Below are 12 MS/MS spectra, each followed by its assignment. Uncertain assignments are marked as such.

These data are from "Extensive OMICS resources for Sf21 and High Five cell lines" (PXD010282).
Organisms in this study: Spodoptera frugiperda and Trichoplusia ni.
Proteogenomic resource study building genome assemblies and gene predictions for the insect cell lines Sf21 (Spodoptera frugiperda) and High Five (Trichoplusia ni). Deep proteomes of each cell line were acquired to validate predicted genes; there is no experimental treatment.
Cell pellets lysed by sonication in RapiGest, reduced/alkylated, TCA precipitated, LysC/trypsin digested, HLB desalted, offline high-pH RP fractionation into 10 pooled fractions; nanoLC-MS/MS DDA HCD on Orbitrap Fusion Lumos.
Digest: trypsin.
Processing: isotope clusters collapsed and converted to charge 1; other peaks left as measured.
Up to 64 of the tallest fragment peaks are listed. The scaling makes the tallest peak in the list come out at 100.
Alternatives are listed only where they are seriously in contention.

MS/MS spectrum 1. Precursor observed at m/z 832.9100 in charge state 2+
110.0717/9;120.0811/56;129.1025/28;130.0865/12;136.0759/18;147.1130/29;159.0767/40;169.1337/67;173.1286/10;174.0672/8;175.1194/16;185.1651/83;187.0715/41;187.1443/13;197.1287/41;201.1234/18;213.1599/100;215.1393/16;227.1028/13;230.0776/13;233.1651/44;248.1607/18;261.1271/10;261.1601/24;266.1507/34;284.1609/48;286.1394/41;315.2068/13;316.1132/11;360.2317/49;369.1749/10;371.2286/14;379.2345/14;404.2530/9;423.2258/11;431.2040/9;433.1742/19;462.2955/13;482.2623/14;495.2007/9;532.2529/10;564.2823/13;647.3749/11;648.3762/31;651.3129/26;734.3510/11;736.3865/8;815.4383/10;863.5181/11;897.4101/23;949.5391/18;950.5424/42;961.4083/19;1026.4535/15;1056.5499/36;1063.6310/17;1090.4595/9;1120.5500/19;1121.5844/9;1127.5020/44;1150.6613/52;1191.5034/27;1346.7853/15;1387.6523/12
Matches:
  VIFITEYM[+15.9949]SC[+57.0215]GSLK as its M+1 isotope (very high)
Assigned peaks:
mz,ion
120.0811,imm(F)
129.1025,y1-18
130.0865,y1-17
136.0759,imm(Y)
147.1130,y1
185.1651,a2
213.1599,b2
360.2317,b3
404.2530,y4
564.2823,y5
651.3129,y6
734.3510,y7-64
897.4101,y8-64
961.4083,y8
1026.4535,y9-64
1090.4595,y9
1127.5020,y10-64
1191.5034,y10
1387.6523,y12-64

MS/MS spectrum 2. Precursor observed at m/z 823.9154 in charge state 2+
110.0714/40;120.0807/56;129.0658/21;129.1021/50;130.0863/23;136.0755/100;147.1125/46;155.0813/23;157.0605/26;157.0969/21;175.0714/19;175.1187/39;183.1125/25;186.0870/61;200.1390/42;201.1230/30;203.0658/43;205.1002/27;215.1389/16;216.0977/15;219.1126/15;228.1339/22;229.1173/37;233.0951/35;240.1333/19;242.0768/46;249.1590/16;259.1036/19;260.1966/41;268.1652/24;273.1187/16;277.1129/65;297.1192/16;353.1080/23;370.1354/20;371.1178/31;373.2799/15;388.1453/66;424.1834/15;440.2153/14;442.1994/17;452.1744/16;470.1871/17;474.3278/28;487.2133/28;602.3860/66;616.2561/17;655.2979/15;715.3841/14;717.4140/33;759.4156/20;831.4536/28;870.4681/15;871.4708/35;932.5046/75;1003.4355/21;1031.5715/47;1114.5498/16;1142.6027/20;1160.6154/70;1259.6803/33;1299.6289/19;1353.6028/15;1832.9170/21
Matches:
  N[+0.9840]SGQVEVTNDGATILK (high)
Assigned peaks:
mz,ion
129.0658,internal GA
129.1021,y1-18
130.0863,y1-17
147.1125,y1
175.0714,a2
183.1125,internal VT-18
186.0870,internal GQ
200.1390,internal QV-28
201.1230,internal VT
203.0658,b2
215.1389,internal TI
216.0977,internal TN
228.1339,internal QV
229.1173,internal VE
242.0768,b3-18
260.1966,y2
273.1187,internal SGQ
370.1354,b4-18
371.1178,b4-17
373.2799,y3
388.1453,b4
470.1871,b5-17
474.3278,y4
487.2133,b5
602.3860,y6
616.2561,b6
717.4140,y7
831.4536,y8
932.5046,y9
1031.5715,y10
1142.6027,y11-18
1160.6154,y11
1259.6803,y12

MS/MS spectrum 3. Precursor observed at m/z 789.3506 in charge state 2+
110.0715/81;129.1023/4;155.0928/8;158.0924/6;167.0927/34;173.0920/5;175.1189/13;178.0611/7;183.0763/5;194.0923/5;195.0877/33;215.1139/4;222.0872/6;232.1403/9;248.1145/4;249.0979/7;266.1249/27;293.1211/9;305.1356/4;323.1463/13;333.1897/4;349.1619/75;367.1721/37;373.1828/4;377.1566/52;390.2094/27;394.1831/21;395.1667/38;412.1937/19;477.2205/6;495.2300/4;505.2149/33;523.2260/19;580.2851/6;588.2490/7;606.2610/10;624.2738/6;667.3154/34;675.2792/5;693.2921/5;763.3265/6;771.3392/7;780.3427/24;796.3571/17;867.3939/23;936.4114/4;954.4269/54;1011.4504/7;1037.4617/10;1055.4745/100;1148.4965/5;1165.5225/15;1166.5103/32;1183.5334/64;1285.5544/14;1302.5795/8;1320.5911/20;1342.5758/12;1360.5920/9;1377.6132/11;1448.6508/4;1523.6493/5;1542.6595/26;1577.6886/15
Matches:
  EAGHQTSAESW[+3.9949]GTGR (high)
Assigned peaks:
mz,ion
110.0715,imm(H)
158.0924,y1-17
167.0927,internal GH-28
173.0920,a2
175.1189,y1
183.0763,b2-18
195.0877,internal GH
215.1139,y2-17
232.1403,y2
266.1249,internal HQ
323.1463,internal GHQ
333.1897,y3
367.1721,a4
373.1828,y4-17
377.1566,b4-18
390.2094,y4
394.1831,internal AGHQ
395.1667,b4
495.2300,a5
505.2149,b5-18
523.2260,b5
580.2851,y5
606.2610,b6-18
624.2738,b6
667.3154,y6
693.2921,b7-18
780.3427,precursor-18^2
796.3571,y7
867.3939,y8
936.4114,y9-18
954.4269,y9
1037.4617,y10-18
1055.4745,y10
1165.5225,y11-18
1166.5103,y11-17
1183.5334,y11
1302.5795,y12-18
1320.5911,y12
1360.5920,y13-17
1377.6132,y13
1448.6508,y14
1577.6886,precursor

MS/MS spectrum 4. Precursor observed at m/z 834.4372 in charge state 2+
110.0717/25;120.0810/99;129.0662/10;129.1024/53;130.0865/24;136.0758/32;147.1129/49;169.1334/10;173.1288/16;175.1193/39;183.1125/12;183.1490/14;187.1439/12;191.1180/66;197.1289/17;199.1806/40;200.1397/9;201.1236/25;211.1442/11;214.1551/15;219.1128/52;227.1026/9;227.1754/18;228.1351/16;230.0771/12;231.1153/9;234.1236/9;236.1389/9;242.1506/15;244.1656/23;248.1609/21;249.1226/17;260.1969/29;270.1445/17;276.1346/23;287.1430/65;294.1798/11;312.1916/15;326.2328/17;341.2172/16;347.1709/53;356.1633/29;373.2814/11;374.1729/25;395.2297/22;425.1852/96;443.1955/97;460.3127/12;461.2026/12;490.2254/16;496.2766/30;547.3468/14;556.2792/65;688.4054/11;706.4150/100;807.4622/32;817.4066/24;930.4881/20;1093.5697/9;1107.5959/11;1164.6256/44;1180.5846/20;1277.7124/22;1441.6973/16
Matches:
  IINFSYIVLDEADR (high)
Assigned peaks:
mz,ion
120.0810,imm(F)
136.0758,imm(Y)
175.1193,y1
199.1806,a2
227.1754,b2
341.2172,b3
490.2254,y4
817.4066,y7
930.4881,y8
1180.5846,y10
1441.6973,y12

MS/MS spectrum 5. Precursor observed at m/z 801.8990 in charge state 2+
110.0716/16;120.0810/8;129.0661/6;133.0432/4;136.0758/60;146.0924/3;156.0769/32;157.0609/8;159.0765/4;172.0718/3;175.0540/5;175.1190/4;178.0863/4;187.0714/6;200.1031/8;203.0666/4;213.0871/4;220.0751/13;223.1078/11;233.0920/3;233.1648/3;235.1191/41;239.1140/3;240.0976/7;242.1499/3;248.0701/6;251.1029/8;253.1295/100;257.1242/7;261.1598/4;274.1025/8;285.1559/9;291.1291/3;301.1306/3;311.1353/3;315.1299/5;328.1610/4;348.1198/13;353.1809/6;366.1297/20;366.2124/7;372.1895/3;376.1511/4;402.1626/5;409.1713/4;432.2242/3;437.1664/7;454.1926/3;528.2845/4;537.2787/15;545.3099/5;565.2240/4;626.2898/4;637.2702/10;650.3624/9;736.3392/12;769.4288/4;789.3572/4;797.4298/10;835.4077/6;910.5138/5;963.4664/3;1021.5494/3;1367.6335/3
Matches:
  YSDAQQLFLGNLPH (very high)
Assigned peaks:
mz,ion
110.0716,imm(H)
120.0810,imm(F)
136.0758,imm(Y)
156.0769,y1
159.0765,internal DA-28
172.0718,internal GN
187.0714,internal DA
200.1031,internal AQ
203.0666,internal SD
223.1078,a2
233.0920,b2-18
233.1648,internal LF-28
235.1191,y2-18
242.1499,internal QL
251.1029,b2
253.1295,y2
257.1242,internal QQ
261.1598,internal LF
274.1025,internal SDA
285.1559,internal LGN
315.1299,internal DAQ
328.1610,internal AQQ
348.1198,b3-18
366.1297,b3
366.2124,y3
402.1626,internal SDAQ
409.1713,a4
432.2242,internal FLGN
437.1664,b4
537.2787,y5
565.2240,b5
650.3624,y6
797.4298,y7
910.5138,y8
1021.5494,y9-17

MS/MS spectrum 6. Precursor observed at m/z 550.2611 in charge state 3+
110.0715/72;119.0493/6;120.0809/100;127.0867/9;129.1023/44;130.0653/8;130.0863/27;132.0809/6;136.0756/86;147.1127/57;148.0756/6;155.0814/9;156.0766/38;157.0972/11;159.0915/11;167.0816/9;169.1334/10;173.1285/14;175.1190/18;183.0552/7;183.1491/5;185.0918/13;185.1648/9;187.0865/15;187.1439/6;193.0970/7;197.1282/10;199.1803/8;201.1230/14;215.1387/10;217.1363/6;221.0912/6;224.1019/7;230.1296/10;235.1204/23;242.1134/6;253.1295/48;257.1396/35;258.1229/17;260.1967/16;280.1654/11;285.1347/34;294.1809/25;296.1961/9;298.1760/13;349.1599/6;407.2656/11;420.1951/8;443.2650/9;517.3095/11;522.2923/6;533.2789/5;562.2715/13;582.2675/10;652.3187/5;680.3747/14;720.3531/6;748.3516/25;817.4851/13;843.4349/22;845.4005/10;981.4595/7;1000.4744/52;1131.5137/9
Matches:
  YGPSLMPGGHAAAWPH (high)
Assigned peaks:
mz,ion
110.0715,imm(H)
136.0756,imm(Y)
156.0766,y1
159.0915,imm(W)
193.0970,a2
221.0912,b2
224.1019,internal GPS-18
235.1204,y2-18
242.1134,internal GPS
253.1295,y2
280.1654,internal PSL-18
298.1760,internal PSL
349.1599,internal PGGH
420.1951,internal PGGHA
652.3187,y6
1000.4744,y10
1131.5137,y11

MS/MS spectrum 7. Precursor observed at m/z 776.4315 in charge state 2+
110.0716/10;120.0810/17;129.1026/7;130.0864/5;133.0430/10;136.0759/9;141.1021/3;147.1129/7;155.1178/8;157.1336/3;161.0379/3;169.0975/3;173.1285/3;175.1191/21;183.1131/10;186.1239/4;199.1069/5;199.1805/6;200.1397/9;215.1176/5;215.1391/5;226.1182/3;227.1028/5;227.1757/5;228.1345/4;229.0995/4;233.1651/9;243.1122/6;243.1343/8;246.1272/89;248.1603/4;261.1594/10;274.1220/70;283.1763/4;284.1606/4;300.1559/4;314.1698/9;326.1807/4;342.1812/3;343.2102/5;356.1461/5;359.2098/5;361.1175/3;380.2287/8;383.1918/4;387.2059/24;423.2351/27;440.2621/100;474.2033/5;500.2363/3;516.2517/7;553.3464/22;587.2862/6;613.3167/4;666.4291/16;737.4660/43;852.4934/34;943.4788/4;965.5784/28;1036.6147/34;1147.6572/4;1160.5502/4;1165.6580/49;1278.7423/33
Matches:
  C[+57.0215]LIEALDAILPPAR (very high)
Assigned peaks:
mz,ion
133.0430,a1
141.1021,internal PA-28
169.0975,internal PA
175.1191,y1
199.1805,internal LI-28
215.1391,internal IE-28
227.1757,internal LI
243.1343,internal IE
246.1272,a2
274.1220,b2
300.1559,internal ALD
314.1698,internal IEA
326.1807,y3-17
343.2102,y3
359.2098,a3
387.2059,b3
423.2351,y4-17
440.2621,y4
516.2517,b4
553.3464,y5
587.2862,b5
666.4291,y6
737.4660,y7
852.4934,y8
965.5784,y9
1036.6147,y10
1147.6572,y11-18
1165.6580,y11
1278.7423,y12

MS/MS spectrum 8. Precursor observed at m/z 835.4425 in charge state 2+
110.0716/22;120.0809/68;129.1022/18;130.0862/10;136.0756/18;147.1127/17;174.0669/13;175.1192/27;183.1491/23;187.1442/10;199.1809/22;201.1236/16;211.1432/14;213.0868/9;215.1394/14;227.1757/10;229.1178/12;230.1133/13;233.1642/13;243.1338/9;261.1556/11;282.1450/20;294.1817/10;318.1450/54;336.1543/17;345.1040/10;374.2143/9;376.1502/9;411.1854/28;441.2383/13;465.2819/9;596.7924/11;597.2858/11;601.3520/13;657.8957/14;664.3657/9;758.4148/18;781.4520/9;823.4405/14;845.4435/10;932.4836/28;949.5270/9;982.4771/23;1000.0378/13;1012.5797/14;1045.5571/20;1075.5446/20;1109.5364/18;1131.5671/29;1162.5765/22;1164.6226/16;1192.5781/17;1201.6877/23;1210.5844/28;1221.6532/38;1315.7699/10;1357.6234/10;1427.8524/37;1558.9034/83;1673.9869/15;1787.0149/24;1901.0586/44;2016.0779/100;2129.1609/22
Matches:
  STFIGNTTAIQELFK (very high)
Assigned peaks:
mz,ion
120.0809,imm(F)
129.1022,y1-18
130.0862,y1-17
147.1127,y1
294.1817,y2
318.1450,b3-18
336.1543,b3
664.3657,y5
949.5270,y8
1164.6226,y10
1221.6532,y11

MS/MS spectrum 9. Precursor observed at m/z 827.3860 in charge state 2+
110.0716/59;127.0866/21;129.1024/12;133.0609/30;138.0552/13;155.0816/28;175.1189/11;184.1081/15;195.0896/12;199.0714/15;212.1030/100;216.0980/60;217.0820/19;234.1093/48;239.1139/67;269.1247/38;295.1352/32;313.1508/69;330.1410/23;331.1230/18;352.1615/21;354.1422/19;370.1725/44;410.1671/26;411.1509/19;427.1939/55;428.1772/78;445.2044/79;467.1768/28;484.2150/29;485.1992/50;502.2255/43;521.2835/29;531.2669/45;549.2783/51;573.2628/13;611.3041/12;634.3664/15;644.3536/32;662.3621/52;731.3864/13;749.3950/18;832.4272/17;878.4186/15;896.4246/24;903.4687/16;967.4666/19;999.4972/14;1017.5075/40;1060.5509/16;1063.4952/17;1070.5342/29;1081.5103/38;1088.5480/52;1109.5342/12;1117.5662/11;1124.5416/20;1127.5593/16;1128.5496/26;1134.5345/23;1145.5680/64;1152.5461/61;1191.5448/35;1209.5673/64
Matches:
  HTGPGVLSM[+15.9949]ANAGPNTN (very high)
Assigned peaks:
mz,ion
110.0716,imm(H)
127.0866,internal GP-28
133.0609,y1
155.0816,internal GP
184.1081,internal PN-28
212.1030,internal PN
216.0980,y2-18
217.0820,y2-17
234.1093,y2
239.1139,b2
269.1247,internal GPN
313.1508,internal PNT
330.1410,y3-18
331.1230,y3-17
370.1725,internal GPNT
427.1939,y4-18
428.1772,y4-17
445.2044,y4
484.2150,y5-18
485.1992,y5-17
502.2255,y5
521.2835,a6
531.2669,b6-18
549.2783,b6
573.2628,y6
634.3664,a7
644.3536,b7-18
662.3621,b7
731.3864,b8-18
749.3950,b8
832.4272,b9-64
878.4186,b9-18
896.4246,b9
903.4687,b10-64
967.4666,b10
1017.5075,b11-64
1063.4952,b11-18
1081.5103,b11
1088.5480,b12-64
1134.5345,b12-18
1145.5680,b13-64
1152.5461,b12
1209.5673,b13

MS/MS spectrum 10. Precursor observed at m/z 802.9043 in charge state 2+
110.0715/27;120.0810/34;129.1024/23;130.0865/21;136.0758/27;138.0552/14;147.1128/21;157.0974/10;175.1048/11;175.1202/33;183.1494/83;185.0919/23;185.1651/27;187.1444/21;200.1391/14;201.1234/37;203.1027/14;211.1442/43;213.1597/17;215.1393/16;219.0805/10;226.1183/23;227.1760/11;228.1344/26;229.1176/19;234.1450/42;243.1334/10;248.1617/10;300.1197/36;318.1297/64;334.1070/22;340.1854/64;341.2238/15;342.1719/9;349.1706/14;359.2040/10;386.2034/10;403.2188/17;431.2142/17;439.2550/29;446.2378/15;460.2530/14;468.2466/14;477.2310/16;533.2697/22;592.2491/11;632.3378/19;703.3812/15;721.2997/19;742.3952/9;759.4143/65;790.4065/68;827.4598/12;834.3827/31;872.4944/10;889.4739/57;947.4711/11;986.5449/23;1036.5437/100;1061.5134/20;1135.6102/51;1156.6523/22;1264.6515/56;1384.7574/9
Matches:
  TTDILNIIEDQN[+0.9840]SK (very high)
Assigned peaks:
mz,ion
129.1024,y1-18
130.0865,y1-17
147.1128,y1
185.0919,b2-18
203.1027,b2
234.1450,y2
300.1197,b3-18
318.1297,b3
349.1706,y3
403.2188,a4
431.2142,b4
477.2310,y4
721.2997,y6
834.3827,y7
947.4711,y8
1061.5134,y9

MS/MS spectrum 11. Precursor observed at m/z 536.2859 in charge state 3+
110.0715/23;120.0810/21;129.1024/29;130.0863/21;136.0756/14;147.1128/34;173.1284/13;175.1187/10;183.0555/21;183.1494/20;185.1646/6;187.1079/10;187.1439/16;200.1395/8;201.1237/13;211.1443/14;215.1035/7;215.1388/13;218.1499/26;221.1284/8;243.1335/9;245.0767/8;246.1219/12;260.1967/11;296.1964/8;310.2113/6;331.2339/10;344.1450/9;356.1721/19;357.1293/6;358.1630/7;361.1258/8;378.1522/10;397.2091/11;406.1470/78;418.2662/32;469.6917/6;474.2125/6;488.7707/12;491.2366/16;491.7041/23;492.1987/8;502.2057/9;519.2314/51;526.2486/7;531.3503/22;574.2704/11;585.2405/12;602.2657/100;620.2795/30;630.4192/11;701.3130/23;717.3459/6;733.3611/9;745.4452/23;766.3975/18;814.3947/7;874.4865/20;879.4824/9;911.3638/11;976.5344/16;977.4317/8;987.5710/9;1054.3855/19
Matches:
  HNGN[-17.0265]ITLEDVISIAK (low)
  HN[-17.0265]GNITLEDVISIAK (very low)
Assigned peaks, taking the likeliest candidate:
mz,ion
110.0715,imm(H)
129.1024,y1-18
130.0863,y1-17
147.1128,y1
187.1079,internal DV-28
187.1439,internal IT-28
200.1395,y2-18
201.1237,y2-17
215.1035,internal DV
215.1388,internal IT
218.1499,y2
243.1335,internal LE
245.0767,internal ED
331.2339,y3
344.1450,internal EDV
358.1630,internal LED
378.1522,a4
406.1470,b4
418.2662,y4
491.2366,a5
502.2057,b5-17
519.2314,b5
531.3503,y5
602.2657,b6-18
620.2795,b6
630.4192,y6
733.3611,b7
745.4452,y7
874.4865,y8
977.4317,b9
987.5710,y9

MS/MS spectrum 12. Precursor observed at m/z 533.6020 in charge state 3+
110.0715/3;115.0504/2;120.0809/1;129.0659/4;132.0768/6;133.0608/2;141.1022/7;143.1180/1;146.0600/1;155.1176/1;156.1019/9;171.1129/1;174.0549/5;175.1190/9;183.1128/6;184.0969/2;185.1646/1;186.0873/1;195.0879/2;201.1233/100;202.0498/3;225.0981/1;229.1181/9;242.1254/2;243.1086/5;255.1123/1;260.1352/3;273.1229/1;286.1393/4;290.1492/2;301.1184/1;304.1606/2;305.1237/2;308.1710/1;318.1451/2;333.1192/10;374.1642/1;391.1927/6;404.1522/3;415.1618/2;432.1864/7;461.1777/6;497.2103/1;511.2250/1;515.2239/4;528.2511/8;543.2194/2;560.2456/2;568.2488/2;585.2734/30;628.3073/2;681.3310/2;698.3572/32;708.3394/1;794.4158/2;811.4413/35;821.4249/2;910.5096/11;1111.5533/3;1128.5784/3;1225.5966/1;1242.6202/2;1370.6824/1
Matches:
  DIGANW[+31.9898]VILGHSER (high)
Assigned peaks:
mz,ion
110.0715,imm(H)
129.0659,internal GA
143.1180,internal IG-28
171.1129,internal IG
175.1190,y1
186.0873,internal AN
195.0879,internal GH
201.1233,a2
225.0981,internal HS
229.1181,b2
243.1086,internal GAN
286.1393,b3
290.1492,internal W[+31.9898]V-28
304.1606,y2
305.1237,internal NW[+31.9898]-28
308.1710,internal LGH
318.1451,internal W[+31.9898]V
333.1192,internal NW[+31.9898]
374.1642,y3-17
391.1927,y3
432.1864,internal NW[+31.9898]V
461.1777,internal GANW[+31.9898]
511.2250,y4-17
528.2511,y4
568.2488,y5-17
585.2734,y5
681.3310,y6-17
698.3572,y6
794.4158,y7-17
811.4413,y7
910.5096,y8
1111.5533,y9-17
1128.5784,y9
1225.5966,y10-17
1242.6202,y10
1370.6824,y12